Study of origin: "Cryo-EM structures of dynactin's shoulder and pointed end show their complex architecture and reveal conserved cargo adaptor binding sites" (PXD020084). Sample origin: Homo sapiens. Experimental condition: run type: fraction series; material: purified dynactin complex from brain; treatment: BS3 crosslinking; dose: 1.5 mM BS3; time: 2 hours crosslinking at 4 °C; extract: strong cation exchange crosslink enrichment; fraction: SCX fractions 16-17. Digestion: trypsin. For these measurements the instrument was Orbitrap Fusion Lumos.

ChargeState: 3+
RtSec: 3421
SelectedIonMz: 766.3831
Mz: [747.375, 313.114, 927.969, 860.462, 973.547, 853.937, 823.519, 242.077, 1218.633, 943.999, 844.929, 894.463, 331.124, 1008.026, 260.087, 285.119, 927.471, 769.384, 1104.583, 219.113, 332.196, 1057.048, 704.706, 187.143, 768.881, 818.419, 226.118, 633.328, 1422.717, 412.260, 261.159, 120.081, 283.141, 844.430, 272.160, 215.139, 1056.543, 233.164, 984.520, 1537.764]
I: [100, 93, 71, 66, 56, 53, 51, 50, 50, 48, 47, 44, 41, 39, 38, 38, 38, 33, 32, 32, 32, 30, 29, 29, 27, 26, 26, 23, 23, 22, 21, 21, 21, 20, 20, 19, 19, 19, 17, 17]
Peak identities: 120.08: Imm-F; 219.11: int. FA; 233.16: int. LF-CO; 242.08: b3-H2O+; 260.09: b3+; 261.16: int. LF; 272.16: int. SAL; 313.11: b4-H2O+; 331.12: b4+; 332.20: int. ALF; 633.33: y6+; 747.38: y7+; 768.88: y14++; 769.38: y14++ M+1; 818.42: y15++; 844.93: y16-H2O++; 853.94: y16++; 860.46: y8+; 927.47: y17++; 927.97: y17++ M+1; 973.55: y9+; 1104.58: y10+; 1218.63: y11+; 1422.72: y13+
First choice: GDSALFAVNGFNMLINGGSERK - 0.99
Molecular formula: C99H157N29O32S
Monoisotopic mass: 2296.1270 Da
Intensity explained: 68%
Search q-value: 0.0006
Taxon: Homo sapiens
Measured neutral mass: 2296.127 Da
Stretches of unproven order: G1-S3, G10-F11, G17-K22